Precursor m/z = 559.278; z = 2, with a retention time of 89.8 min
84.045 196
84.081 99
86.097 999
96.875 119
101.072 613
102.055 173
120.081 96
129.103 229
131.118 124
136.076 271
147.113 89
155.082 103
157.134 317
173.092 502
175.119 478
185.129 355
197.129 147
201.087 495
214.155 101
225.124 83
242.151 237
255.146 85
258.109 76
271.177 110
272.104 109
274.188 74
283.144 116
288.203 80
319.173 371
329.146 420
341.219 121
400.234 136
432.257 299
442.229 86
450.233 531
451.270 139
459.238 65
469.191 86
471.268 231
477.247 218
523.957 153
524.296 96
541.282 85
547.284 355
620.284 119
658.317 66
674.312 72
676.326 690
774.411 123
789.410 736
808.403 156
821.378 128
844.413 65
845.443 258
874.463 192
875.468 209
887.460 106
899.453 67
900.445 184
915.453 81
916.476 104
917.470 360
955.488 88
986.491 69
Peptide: AEQLEDLGSR [99%]
PTMs: none
Calculated monoisotopic mass: 1116.5411 Da
Share of listed intensity explained: 59%
Ions assigned: immonium E-H2O (84.045) | immonium L/I (86.097) | immonium Q (101.072) | immonium E (102.055) | a2 (173.092) | y1 (175.119) | b2 (201.087) | QL-CO internal (214.155) | QL internal (242.151) | EQ internal (258.109) | y3 (319.173) | b3 (329.146) | y4 (432.257) | b4 (442.229) | y8-H2O^2 (450.233) | y8^2 (459.238) | y5 (547.284) | y6-H2O (658.317) | y6 (676.326) | y7 (789.410) | y8-H2O (899.453) | y8-NH3 (900.445) | y8 (917.470)

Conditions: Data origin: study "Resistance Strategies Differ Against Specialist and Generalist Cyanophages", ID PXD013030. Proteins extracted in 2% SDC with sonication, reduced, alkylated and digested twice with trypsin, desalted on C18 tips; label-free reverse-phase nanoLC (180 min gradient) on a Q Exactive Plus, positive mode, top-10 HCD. Sample conditions: organism: Synechococcus; treatment: cyanophage infection. enzyme=trypsin. Fragmentation | HCD.